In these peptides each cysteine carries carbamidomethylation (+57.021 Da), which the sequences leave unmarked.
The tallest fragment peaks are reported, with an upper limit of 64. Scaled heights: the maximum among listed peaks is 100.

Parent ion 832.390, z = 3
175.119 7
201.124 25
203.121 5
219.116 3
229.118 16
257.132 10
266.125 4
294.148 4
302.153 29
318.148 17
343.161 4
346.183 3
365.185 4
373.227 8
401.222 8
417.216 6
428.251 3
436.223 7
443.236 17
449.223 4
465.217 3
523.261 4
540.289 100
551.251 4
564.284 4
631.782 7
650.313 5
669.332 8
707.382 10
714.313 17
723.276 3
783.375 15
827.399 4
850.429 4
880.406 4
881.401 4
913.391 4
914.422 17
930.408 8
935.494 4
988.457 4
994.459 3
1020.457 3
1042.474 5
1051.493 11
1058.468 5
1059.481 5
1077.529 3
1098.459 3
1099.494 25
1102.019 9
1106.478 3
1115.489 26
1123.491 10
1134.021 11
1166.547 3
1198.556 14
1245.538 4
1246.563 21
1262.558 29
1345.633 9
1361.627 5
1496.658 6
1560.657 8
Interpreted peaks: 201.12 -> a2, 914.42 -> y8, 714.31 -> y6, 229.12 -> b2, 1134.02 -> y21++, 1102.02 -> y21-CH4SO++, 1560.66 -> y14, 436.22 -> y4, 1496.66 -> y14-CH4SO, 650.31 -> y6-CH4SO, 935.49 -> b9, 551.25 -> y5, 827.40 -> y7, 294.15 -> y2, 365.19 -> y3, 913.39 -> y16++, 850.43 -> y8-CH4SO, 343.16 -> b4, 988.46 -> y18-CH4SO++, 1020.46 -> y18++
Matches:
* VEGGITLHQPTGDEM(+15.99)SIYDAAM(+15.99)K: 0.99
Theoretical neutral mass: 2494.1356 Da | Share of listed intensity explained: 25% | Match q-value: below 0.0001 | Source protein: Aconitate hydratase (acnA, Q0K8F1) | Residues: 742-764 | Observed mass: 2494.148 Da
Likely also present: VAMVFGQM(+15.99)NEPPGNR/2 at m/z 831.89, with 175.12 -> y1, 302.15 -> b3, 346.18 -> y3, 401.22 -> b4, 443.24 -> y4, 540.29 -> y5, 669.33 -> y6, 783.38 -> y7, 880.41 -> b8, 930.41 -> y8, 1058.47 -> y9, 1115.49 -> y10, 1123.49 -> b10, 1262.56 -> y11, 1361.63 -> y12

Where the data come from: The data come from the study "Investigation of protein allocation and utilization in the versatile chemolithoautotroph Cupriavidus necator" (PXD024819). Species: Cupriavidus necator H16. Recorded for this sample: strain: H16 (DSM 428); genome: GCA_000009285.2; material: whole cells; setting: chemostat steady state; medium: minimal medium, ammonium limitation (fructose carbon source); dilution rate: 0.20 per hour. Digested with trypsin. Fragmentation was carried out by HCD, with Q Exactive HF as the instrument.